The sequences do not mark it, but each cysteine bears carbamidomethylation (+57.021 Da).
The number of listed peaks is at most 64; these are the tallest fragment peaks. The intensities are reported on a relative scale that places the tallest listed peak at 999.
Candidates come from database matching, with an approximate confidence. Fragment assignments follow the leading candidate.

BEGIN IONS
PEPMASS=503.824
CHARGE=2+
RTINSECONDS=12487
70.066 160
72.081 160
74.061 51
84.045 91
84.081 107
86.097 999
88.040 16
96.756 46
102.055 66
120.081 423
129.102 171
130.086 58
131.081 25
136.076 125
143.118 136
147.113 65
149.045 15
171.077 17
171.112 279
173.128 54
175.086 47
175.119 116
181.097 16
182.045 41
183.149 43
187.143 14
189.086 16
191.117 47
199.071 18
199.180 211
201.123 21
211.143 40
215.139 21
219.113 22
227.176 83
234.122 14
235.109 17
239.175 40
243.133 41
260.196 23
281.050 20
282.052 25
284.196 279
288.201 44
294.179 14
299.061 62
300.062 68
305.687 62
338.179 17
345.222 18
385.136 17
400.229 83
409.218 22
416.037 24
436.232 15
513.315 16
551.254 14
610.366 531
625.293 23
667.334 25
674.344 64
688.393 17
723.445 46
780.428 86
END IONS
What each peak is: 175.119 y1 +R | 400.229 y4 +PAG | 513.315 y5 +L | 610.366 y6 +P | 305.687 y6++ | 723.445 y7 +L | 171.112 b2 +AV | 284.196 b3 +L | 143.118 a2 | 183.149 int LP-CO | 199.180 int LL-CO | 211.143 int LP | 227.176 int LL | 70.066 immonium P | 72.081 immonium V | 86.097 immonium L/I
Match: AVLLPLPAGR (prob. 0.99)
Mods: none; Calculated mass: 1005.6335 Da; Cleavages seen: 6 of 9; Protein match: Uncharacterized protein (TRIADDRAFT_56318, B3RXT0); Residues: 764-773; Residues whose order the peaks leave open: A1-V2, P7-G9

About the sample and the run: Organism of origin: Trichoplax sp. H2. Recorded for this sample: material: whole animals. Digest: trypsin. MS instrument: Q Exactive | fragmentation: HCD.